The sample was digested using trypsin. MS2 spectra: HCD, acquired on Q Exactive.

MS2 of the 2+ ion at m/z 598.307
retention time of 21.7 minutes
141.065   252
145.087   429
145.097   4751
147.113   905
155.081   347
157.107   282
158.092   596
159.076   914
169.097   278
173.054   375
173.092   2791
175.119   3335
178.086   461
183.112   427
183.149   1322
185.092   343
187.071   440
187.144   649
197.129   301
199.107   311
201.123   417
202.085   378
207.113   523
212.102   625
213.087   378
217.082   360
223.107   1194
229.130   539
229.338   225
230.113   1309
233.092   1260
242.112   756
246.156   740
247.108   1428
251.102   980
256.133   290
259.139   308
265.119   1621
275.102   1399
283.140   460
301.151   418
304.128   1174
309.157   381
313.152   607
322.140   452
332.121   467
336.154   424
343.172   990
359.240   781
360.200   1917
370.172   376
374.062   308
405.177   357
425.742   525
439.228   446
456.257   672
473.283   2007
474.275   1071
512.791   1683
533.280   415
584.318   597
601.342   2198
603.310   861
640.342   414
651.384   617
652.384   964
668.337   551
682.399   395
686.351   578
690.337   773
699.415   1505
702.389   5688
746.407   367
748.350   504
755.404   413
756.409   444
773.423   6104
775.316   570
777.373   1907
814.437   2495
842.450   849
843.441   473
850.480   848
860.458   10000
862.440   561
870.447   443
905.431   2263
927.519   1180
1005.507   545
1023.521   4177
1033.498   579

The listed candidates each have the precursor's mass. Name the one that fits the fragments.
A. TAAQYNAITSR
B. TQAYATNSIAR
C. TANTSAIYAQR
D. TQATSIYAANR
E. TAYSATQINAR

Option: E; peptide: TAYSATQINAR. Matched b and y ion counts: 3 for A, 5 for B, 3 for C, 4 for D and 11 for E.

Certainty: 99%
What each peak is: internal SA-H2O at 141.07, a2 at 145.10, b2-H2O at 155.08, y1-H2O at 157.11, y1-NH3 at 158.09, internal SA at 159.08, b2 at 173.09, y1 at 175.12, internal TQ-H2O at 212.10, internal YS-CO at 223.11, y2-NH3 at 229.13, internal TQ at 230.11, internal YS-H2O at 233.09, y2 at 246.16, internal YS at 251.10, internal ATQ-H2O at 283.14, internal ATQ at 301.15, internal AYS-H2O at 304.13, internal AYS at 322.14, b3 at 336.15, y3-NH3 at 343.17, y3 at 360.20, b4-H2O at 405.18, y4-NH3 at 456.26, y4 at 473.28, y5-NH3 at 584.32, y5 at 601.34, y6 at 702.39, y7 at 773.42, y8-H2O at 842.45, y8 at 860.46, y9-H2O at 1005.51, y9 at 1023.52